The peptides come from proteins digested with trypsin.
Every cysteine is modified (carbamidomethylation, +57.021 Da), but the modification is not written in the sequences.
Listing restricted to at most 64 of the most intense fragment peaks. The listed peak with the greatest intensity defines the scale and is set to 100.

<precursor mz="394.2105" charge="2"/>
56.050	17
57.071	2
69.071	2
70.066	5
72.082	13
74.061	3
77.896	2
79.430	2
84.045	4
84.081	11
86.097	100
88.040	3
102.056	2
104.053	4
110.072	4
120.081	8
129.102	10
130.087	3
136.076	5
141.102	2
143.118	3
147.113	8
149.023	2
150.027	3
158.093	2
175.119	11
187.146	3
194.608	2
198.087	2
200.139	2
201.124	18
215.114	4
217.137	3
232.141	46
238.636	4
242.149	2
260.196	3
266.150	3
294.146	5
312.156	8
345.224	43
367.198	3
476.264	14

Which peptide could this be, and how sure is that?
  (pyro)-QSIMLGR, probability 0.95

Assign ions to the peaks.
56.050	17 [?]
57.071	2 [?]
69.071	2 [?]
70.066	5 [?]
72.082	13 [?]
74.061	3 [?]
77.896	2 [?]
79.430	2 [?]
84.045	4 [a1]
84.081	11 [?]
86.097	100 [immonium L/I]
88.040	3 [?]
102.056	2 [?]
104.053	4 [immonium M]
110.072	4 [?]
120.081	8 [?]
129.102	10 [?]
130.087	3 [?]
136.076	5 [?]
141.102	2 [?]
143.118	3 [?]
147.113	8 [?]
149.023	2 [?]
150.027	3 [?]
158.093	2 [y1-NH3]
175.119	11 [y1]
187.146	3 [?]
194.608	2 [?]
198.087	2 [?]
200.139	2 [?]
201.124	18 [internal SI]
215.114	4 [y2-NH3]
217.137	3 [?]
232.141	46 [y2]
238.636	4 [y4++]
242.149	2 [?]
260.196	3 [?]
266.150	3 [?]
294.146	5 [b3-H2O]
312.156	8 [b3]
345.224	43 [y3]
367.198	3 [?]
476.264	14 [y4]

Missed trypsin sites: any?
No, none.

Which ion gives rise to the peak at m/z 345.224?
The signal at m/z 345.224 corresponds to y3, namely the last 3 residues (LGR), charge 1+.